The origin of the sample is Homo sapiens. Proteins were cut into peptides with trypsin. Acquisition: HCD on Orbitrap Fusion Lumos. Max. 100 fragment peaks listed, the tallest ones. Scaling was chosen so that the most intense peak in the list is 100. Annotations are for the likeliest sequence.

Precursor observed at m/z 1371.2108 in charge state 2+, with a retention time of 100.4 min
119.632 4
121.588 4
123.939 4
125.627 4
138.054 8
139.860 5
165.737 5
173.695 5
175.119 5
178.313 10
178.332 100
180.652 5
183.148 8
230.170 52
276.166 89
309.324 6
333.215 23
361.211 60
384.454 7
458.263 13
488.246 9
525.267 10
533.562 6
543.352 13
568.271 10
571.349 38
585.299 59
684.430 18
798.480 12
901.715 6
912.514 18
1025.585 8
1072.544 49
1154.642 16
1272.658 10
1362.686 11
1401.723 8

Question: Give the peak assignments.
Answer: 175.12 = y1 +R | 276.17 = y2 +T | 488.25 = y4 +PD | 585.30 = y5 +P | 1072.54 = y9 | 1272.66 = y11 +TV | 361.21 = b1 +(+229.16)-M | 458.26 = b2 +P | 571.35 = b3 +I | 684.43 = b4 +I | 798.48 = b5 +N | 912.51 = b6 +N | 1154.64 = b8 +LE | 568.27 = y5-NH3 | 333.22 = a1 | 543.35 = a3 | 230.17 = intact tag

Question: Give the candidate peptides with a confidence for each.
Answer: (+229.16)-MPIINNLEWETVPNYLPPDTR
Conf.: 0.99

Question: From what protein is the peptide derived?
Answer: rRNA methyltransferase 3, mitochondrial (MRM3, Q9HC36), residues 263 to 283.

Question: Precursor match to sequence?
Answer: The m/z calculates to 1371.2121, so the error is -1.0 ppm.

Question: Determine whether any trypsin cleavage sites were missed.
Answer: None were missed.